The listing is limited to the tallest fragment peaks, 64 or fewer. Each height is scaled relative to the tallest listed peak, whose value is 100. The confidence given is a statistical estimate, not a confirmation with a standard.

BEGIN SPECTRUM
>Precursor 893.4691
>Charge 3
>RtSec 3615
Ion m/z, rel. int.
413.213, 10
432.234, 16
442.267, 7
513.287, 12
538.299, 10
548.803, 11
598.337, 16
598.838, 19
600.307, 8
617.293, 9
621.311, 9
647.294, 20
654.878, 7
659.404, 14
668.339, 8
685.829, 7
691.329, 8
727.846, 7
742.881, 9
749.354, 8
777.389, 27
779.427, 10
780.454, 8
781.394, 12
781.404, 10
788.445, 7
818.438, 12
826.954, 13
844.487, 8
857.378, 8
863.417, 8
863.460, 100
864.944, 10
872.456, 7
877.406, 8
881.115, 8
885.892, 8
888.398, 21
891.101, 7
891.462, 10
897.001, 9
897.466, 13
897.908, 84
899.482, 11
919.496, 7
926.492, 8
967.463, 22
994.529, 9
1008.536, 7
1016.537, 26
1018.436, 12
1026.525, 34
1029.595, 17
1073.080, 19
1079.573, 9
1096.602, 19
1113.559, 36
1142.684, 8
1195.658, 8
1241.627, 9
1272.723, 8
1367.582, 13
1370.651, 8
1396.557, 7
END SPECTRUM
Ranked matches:
1) LTVQAEVLNGAVLEQSYPVEYTVR | 0.90
Formula: C120H192N30O39
Theoretical neutral mass: 2677.3963 Da
Precursor error: -4.0 ppm
Bonds covered: 9 of 23
Neutral mass: 2677.385 Da
Residues whose order the peaks leave open: L1-Q4, A5-A11, P18-E20, Y21-R24
Fragment annotation:
538.299  y(4)
863.460  y(7)
432.234  y(7)++
1026.525  y(8)
1113.559  y(9)
1241.627  y(10)
621.311  y(10)++
1370.651  y(11)
685.829  y(11)++
442.267  b(4)
1096.602  b(11)
1195.658  b(12)
1008.536  b(10)-NH3
1079.573  b(11)-NH3

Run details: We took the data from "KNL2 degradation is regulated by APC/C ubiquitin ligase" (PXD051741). organism=Arabidopsis thaliana. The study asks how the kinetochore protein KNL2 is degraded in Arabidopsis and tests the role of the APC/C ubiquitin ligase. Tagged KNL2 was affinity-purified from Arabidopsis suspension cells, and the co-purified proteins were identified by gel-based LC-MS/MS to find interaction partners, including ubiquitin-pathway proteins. Sample details: extract: IgG bead affinity purification, in-gel tryptic digest. The sample was digested using trypsin. Instrument: maXis.